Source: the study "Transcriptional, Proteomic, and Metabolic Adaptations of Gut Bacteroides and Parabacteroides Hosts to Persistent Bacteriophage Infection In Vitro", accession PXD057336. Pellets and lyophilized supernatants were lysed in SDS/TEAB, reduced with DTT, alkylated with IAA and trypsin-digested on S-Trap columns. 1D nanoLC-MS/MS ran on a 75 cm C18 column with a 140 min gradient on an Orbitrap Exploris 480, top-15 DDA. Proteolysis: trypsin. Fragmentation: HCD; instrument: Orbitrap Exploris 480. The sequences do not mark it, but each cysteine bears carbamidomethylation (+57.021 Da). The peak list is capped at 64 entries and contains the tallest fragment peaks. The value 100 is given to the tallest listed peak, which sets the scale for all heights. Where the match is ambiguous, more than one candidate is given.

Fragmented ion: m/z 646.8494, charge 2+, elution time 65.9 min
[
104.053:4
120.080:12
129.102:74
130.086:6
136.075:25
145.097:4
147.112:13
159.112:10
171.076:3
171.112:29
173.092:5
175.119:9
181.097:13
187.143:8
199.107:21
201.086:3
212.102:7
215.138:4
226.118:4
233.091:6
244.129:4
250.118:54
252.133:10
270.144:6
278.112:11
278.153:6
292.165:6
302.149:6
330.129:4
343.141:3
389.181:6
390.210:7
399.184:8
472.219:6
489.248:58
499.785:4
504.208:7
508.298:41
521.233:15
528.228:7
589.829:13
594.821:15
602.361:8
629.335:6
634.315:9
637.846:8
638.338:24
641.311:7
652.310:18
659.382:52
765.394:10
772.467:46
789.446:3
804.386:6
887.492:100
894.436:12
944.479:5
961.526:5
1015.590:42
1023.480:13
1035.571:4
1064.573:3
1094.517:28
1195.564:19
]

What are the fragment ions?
{"y1": 175.12, "y3": 390.21, "y5": 602.36, "y6": 659.38, "y7": 772.47, "y8": 887.49, "y9": 1015.59, "y9²⁺": 508.30, "y10²⁺": 589.83, "b2": 278.11, "b4": 521.23, "b5": 634.32, "y9-NH3²⁺": 499.79, "b3-NH3": 389.18, "b4-NH3": 504.21, "a2": 250.12, "prec-H2O²⁺": 637.85, "prec-NH3²⁺": 638.34, "int. LG": 171.11, "int. KD": 244.13, "int. YK": 292.17, "imm Y": 136.08}

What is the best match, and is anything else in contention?
NYKDLGLVNTR, 99%